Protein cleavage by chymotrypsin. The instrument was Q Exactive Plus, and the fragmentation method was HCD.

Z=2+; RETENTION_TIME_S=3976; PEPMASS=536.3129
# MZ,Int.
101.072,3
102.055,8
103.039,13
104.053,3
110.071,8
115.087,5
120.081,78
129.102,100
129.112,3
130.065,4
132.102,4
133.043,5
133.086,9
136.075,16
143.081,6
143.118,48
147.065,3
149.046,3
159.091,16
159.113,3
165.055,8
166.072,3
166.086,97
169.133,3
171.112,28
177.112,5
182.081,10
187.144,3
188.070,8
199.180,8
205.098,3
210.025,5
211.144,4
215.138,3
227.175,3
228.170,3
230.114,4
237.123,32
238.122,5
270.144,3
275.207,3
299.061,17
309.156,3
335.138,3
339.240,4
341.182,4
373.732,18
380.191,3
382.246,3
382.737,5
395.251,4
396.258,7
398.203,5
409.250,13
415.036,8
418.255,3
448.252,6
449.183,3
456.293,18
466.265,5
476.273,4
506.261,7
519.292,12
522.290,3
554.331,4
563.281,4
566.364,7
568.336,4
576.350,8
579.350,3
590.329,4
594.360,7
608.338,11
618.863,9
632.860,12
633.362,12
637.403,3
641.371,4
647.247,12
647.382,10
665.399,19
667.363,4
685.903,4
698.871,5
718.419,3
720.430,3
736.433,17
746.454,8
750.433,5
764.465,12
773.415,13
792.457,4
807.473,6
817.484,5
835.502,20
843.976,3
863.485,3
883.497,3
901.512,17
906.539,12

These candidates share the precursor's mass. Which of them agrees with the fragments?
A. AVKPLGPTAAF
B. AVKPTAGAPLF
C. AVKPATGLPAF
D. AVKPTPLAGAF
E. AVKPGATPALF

A
Matching the b and y ions to the spectrum gives 14 for A, 7 for B, 10 for C, 10 for D and 6 for E.

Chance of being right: 99%
Fragment assignments: 166.086: y1; 120.081: immonium F; 143.118: a2; 237.123: y2; 171.112: b2; 835.502: b9; 373.732: b8-18(2+); 901.512: y9; 409.250: b9-18(2+); 773.415: y8; 906.539: b10; 764.465: b8; 746.454: b8-18; 566.364: b6; 396.258: b4; 506.261: y5; 143.081: internal AA; 115.087: internal AA-28; 382.737: b8(2+); 817.484: b9-18; 466.265: internal PLGPT; 563.281: y6; 341.182: internal PTAA; 211.144: internal PL; 339.240: internal KPL; 883.497: y9-18; 270.144: internal PTA; 418.255: b9(2+); 228.170: internal VK